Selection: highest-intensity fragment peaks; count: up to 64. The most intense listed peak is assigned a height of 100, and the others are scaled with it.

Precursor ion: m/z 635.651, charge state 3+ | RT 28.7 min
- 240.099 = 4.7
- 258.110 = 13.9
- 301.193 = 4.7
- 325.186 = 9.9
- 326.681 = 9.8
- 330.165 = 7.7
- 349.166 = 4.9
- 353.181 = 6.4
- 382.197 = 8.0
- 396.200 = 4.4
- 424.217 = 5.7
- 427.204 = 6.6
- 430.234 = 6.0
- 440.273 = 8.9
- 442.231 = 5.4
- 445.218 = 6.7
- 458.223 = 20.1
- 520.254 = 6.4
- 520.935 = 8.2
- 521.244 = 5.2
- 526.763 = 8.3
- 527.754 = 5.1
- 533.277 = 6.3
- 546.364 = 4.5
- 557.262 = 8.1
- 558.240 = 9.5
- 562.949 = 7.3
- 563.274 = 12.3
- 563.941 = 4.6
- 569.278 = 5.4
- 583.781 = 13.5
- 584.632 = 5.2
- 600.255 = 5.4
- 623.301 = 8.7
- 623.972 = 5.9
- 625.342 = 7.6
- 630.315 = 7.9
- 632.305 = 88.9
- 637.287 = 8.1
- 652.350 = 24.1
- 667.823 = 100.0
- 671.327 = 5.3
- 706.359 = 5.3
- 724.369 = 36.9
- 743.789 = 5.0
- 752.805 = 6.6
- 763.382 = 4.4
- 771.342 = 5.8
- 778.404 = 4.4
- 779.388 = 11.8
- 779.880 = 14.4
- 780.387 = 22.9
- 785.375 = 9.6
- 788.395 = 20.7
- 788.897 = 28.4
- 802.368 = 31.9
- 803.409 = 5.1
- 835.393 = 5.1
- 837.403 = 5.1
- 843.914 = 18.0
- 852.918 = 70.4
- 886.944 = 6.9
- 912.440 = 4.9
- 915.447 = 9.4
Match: SIEQIAPNHIMIMHDR (prob. 99%)
PTMs: none | Monoisotopic mass: 1903.9397 Da | Explained intensity: 66% | Bond coverage: 12 of 15 | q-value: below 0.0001 | Residues whose order the peaks leave open: S1-I2, H14-R16
Ion assignments:
- int(EQ-H2O), 240.099
- int(EQ), 258.110
- b3, 330.165
- y3, 427.204
- int(EQIA), 442.231
- b4, 458.223
- y8++, 526.763
- y4, 558.240
- y9++, 583.781
- y10-H2O++, 623.301
- y10++, 632.305
- y11++, 667.823
- y5, 671.327
- y12++, 724.369
- y13-H2O++, 779.388
- y13-NH3++, 779.880
- y13-NH3++ iso1, 780.387
- y13++, 788.395
- y13++ iso1, 788.897
- y6, 802.368
- y14-H2O++, 843.914
- y14++, 852.918
- y7, 915.447

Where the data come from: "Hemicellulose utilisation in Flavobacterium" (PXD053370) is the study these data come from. The specimen is from Flavobacterium sp. F52. Sample conditions: strain: DSM2064 (UW101); material: whole cells; medium: minimal A medium with xyloglucan. The digesting enzyme was trypsin. Instrument for these spectra: Orbitrap Fusion.